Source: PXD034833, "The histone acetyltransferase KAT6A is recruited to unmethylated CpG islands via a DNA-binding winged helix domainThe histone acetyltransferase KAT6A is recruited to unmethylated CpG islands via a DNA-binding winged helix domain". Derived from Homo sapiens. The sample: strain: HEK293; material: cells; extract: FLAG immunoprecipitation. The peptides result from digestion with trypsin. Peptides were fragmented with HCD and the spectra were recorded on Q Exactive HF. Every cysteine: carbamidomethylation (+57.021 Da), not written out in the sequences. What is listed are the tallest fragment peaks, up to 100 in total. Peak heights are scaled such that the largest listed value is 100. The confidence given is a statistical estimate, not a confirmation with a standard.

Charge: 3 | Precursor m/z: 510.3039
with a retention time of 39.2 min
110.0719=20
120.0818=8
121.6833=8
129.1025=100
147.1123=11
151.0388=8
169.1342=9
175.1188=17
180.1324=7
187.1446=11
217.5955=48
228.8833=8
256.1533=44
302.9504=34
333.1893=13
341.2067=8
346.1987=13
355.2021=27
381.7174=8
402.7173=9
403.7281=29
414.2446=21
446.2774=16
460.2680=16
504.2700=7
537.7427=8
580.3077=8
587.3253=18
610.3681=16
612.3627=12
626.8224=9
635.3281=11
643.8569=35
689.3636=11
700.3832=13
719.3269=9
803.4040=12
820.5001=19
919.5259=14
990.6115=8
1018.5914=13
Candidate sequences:
- RKETPPPLVPPAAR	probable, 90%
Mods: none; Chemical formula: C69H117N21O18; Calculated monoisotopic mass: 1527.8885 Da; Precursor error: +0.9 ppm; Matched intensity: 33%; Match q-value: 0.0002; Residues the ladder does not order: R1-E3, T4-P6, P10-A13
Explained peaks:
175.12	y1
256.15	y5++
346.20	b6-H2O++
355.20	b6++
403.73	b7++
414.24	b3
460.27	b8++
610.37	y6
820.50	y8
919.53	b8
990.61	a9
1018.59	b9